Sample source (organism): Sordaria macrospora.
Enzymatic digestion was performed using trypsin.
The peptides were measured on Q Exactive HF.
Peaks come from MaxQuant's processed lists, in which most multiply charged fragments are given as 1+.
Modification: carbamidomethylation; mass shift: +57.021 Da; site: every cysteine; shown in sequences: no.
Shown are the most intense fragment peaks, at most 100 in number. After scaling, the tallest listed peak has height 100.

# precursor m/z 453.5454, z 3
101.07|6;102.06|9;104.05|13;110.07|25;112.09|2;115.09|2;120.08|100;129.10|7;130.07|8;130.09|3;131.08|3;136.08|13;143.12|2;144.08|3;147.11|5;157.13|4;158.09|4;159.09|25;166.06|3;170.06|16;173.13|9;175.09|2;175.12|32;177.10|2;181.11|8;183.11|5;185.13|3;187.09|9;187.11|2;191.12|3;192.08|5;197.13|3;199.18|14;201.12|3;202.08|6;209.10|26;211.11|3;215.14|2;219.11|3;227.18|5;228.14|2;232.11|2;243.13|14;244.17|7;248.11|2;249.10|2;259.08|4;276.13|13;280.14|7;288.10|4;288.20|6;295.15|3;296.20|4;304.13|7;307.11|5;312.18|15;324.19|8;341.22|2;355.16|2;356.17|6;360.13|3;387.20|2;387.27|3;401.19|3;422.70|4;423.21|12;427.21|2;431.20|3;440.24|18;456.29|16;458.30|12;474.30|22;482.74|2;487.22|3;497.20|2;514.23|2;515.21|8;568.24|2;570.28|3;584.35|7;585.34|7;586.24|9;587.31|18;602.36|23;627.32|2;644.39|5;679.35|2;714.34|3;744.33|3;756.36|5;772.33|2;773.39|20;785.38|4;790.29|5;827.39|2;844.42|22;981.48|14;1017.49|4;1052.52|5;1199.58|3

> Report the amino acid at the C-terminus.
Arginine [R].

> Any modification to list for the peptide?
Yes, report formylation on the N-terminus.

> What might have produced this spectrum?
(fo)-MFAHAWFQHR [85%]; or anything else [15%]

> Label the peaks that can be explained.
Imm-Q	101.07
Imm-M	104.05
Imm-H	110.07
Imm-R-NH3	112.09
Imm-F	120.08
y(1)-NH3	158.09
Imm-W	159.09
y(1)	175.12
internal-AH-CO	181.11
internal-FA-CO	191.12
internal-AH	209.10
internal-FA	219.11
b(4)-H2O²⁺	249.10
internal-FQ	276.13
internal-AHA	280.14
y(2)-NH3	295.15
b(2)	307.11
y(2)	312.18
internal-FAH	356.17
y(5)²⁺	387.20
y(3)-NH3	423.21
internal-FAHA	427.21
y(3)	440.24
y(7)-NH3²⁺	482.74
a(4)	487.22
b(4)-H2O	497.20
b(4)	515.21
b(5)-H2O	568.24
y(4)-NH3	570.28
b(5)	586.24
y(4)	587.31
a(6)	744.33
y(5)-NH3	756.36
b(6)	772.33
y(5)	773.39
y(6)-NH3	827.39
y(6)	844.42
y(7)	981.48
y(8)	1052.52
y(9)	1199.58